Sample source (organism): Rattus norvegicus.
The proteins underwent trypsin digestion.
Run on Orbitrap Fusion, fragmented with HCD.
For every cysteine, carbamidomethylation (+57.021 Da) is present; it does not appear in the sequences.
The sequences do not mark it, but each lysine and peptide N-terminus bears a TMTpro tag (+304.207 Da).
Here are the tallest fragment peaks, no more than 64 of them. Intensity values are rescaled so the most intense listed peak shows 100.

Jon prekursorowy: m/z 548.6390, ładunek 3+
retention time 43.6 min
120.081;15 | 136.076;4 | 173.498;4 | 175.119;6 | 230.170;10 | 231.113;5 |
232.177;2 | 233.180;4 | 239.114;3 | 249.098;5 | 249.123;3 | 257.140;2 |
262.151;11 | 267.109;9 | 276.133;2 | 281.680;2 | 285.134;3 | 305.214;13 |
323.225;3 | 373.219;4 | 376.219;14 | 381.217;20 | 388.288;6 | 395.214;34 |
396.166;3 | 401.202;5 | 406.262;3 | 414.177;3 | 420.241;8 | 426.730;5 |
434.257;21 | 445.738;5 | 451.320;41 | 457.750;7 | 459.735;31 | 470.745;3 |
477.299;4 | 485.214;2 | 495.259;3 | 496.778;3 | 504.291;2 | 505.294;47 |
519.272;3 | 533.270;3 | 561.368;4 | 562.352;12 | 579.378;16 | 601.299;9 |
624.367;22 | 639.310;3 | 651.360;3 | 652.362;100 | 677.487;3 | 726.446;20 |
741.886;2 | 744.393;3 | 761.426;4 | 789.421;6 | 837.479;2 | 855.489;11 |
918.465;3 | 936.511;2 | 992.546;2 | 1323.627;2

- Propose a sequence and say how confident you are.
  EAFHEFQK
How sure: confident, 99%
Lower-ranked matches: none

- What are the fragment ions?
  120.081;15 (immonium F) | 136.076;4 (none) | 173.498;4 (none) | 175.119;6 (none) | 230.170;10 (none) | 231.113;5 (none) |
232.177;2 (none) | 233.180;4 (none) | 239.114;3 (internal-HE-CO) | 249.098;5 (internal-HE-H2O) | 249.123;3 (none) | 257.140;2 (internal-FH-CO) |
262.151;11 (none) | 267.109;9 (internal-HE) | 276.133;2 (internal-FQ) | 281.680;2 (y2-NH3++) | 285.134;3 (internal-FH) | 305.214;13 (tag ion) |
323.225;3 (none) | 373.219;4 (none) | 376.219;14 (none) | 381.217;20 (none) | 388.288;6 (none) | 395.214;34 (b4++) |
396.166;3 (internal-FHE-H2O) | 401.202;5 (none) | 406.262;3 (a1) | 414.177;3 (internal-FHE) | 420.241;8 (none) | 426.730;5 (none) |
434.257;21 (b1) | 445.738;5 (none) | 451.320;41 (y1) | 457.750;7 (none) | 459.735;31 (b5++) | 470.745;3 (none) |
477.299;4 (a2) | 485.214;2 (internal-AFHE) | 495.259;3 (none) | 496.778;3 (y5++) | 504.291;2 (none) | 505.294;47 (b2) |
519.272;3 (none) | 533.270;3 (b6++) | 561.368;4 (y2-H2O) | 562.352;12 (y2-NH3) | 579.378;16 (y2) | 601.299;9 (none) |
624.367;22 (a3) | 639.310;3 (none) | 651.360;3 (none) | 652.362;100 (b3) | 677.487;3 (none) | 726.446;20 (y3) |
741.886;2 (none) | 744.393;3 (none) | 761.426;4 (a4) | 789.421;6 (b4) | 837.479;2 (y4-H2O) | 855.489;11 (y4) |
918.465;3 (b5) | 936.511;2 (none) | 992.546;2 (y5) | 1323.627;2 (none)

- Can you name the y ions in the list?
  y1, y2, y3, y4 and y5.